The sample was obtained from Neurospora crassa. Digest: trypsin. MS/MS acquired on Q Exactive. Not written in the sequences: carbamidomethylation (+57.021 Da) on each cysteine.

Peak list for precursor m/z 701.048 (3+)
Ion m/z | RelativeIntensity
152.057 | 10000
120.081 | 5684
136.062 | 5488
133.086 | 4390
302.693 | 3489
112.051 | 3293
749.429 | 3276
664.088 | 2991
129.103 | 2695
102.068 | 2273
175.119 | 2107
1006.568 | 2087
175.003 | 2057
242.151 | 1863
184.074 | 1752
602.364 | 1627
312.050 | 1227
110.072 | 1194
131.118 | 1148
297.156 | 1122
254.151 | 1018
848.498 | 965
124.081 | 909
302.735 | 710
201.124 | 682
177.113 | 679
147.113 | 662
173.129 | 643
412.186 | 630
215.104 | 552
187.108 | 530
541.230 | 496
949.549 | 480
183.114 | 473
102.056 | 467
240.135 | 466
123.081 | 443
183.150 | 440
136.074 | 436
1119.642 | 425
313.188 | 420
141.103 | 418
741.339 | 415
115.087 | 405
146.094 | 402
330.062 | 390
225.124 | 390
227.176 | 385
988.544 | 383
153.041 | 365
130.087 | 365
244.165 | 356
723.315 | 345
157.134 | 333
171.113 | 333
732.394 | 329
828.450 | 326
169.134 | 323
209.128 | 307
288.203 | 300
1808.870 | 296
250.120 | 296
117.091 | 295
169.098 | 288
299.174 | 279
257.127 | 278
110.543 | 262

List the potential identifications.
  IQPAQDESLLGTVFSNLIR | 0.99

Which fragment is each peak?
m/z 120.081: imm(F)
m/z 749.429: y6
m/z 175.119: y1
m/z 1006.568: y9
m/z 242.151: b2
m/z 602.364: y5
m/z 297.156: int. QPA
m/z 848.498: y7
m/z 412.186: int. PAQD
m/z 949.549: y8
m/z 102.056: imm(E)
m/z 1119.642: y10
m/z 225.124: b2-NH3
m/z 288.203: y2

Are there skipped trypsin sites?
There are none.

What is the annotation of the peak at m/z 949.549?
Peak m/z 949.549 -> y8: the last 8 residues (TVFSNLIR), charge 1+.

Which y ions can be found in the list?
y1, y2, y5, y6, y7, y8, y9 and y10.